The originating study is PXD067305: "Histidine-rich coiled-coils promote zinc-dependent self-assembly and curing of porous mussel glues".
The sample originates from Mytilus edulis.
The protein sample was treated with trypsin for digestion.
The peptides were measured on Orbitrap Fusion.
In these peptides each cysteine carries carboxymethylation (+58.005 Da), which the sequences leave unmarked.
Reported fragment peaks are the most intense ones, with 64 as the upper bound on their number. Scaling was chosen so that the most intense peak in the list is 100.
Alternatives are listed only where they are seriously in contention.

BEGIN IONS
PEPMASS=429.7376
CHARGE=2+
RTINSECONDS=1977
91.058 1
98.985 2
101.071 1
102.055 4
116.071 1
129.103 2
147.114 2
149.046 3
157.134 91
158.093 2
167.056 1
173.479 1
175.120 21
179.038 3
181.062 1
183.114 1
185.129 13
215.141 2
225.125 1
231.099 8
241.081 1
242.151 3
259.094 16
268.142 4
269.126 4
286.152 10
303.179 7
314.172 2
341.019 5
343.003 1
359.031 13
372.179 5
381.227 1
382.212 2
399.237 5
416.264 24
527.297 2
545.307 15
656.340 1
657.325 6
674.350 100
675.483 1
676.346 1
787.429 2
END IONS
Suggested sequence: no peptide assigned